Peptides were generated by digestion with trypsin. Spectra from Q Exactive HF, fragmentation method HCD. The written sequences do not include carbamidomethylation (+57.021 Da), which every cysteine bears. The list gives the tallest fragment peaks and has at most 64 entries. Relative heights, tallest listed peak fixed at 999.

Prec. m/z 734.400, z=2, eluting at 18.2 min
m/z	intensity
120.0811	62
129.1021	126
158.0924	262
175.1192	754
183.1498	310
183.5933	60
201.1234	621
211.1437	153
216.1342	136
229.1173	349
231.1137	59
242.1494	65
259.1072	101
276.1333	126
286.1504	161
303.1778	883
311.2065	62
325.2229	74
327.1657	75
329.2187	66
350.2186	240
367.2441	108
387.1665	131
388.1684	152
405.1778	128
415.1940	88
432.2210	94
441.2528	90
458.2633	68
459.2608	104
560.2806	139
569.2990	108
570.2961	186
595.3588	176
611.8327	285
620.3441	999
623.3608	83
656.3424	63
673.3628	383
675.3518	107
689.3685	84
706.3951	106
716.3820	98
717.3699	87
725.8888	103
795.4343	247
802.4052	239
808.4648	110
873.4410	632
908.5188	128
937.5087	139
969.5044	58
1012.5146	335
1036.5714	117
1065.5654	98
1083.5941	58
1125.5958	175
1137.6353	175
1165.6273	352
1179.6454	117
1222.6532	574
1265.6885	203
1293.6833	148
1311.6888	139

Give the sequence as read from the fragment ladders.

From precursor m/z 734.400 and charge 2+, the neutral mass comes to 1466.785 Da.

The y-ion series, read from the C-terminus, with a start of 19.018 (water plus a proton):
y1 175.1192: +156.1014 = R
y(n) 303.1778: +128.0586 = a gap consistent with Q, or A + G
y(n) 432.2210: +129.0432 = E
y(n) 560.2806: +128.0596 = Q
y(n) 673.3628: +113.0822 = L/I
y(n) 802.4052: +129.0424 = E
y(n) 873.4410: +71.0358 = A
MH+ - last y ion: 594.35 = a gap that this step does not resolve

From the N-terminus, the b series, with one proton (1.007) as its origin:
b2 229.1173: +228.1100 = a gap consistent with D + L/I, or E + V, or M + P
b(n) 595.3588: +366.2415 = a gap that this step does not resolve
b(n) 795.4343: +200.0755 = a gap consistent with A + E
b(n) 908.5188: +113.0845 = L/I
b(n) 1036.5714: +128.0526 = Q
b(n) 1165.6273: +129.0559 = E
b(n) 1222.6532: +57.0259 = G
b(n) 1293.6833: +71.0301 = A
The last b ion falls 156.10 short of MH+ minus water, which corresponds to R

What the steps support is [228.1100][366.2415]AELQEGAR; they leave the rest open. Any L could be I.

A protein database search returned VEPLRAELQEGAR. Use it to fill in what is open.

Gap 228.1100 -> VE (228.111)
Gap 366.2415 -> PLR (366.238)
Peptide mass: 1466.784 Da (calculated).

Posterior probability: 99%
Peak identities: {"y1-NH3": 158.0924, "y1": 175.1192, "internal PL-CO": 183.1498, "a2": 201.1234, "internal PL": 211.1437, "b2": 229.1173, "internal LQ": 242.1494, "y3-NH3": 286.1504, "y3": 303.1778, "internal PLR": 367.2441, "y4-NH3": 415.1940, "y4": 432.2210, "y5": 560.2806, "b5": 595.3588, "b11++": 611.8327, "y11++": 620.3441, "y6-NH3": 656.3424, "y6": 673.3628, "precursor-NH3++": 725.8888, "b7": 795.4343, "y7": 802.4052, "y8": 873.4410, "b8": 908.5188, "y9-NH3": 1012.5146, "b9": 1036.5714, "y10-NH3": 1125.5958, "b10": 1165.6273, "b11": 1222.6532, "a12": 1265.6885, "b12": 1293.6833}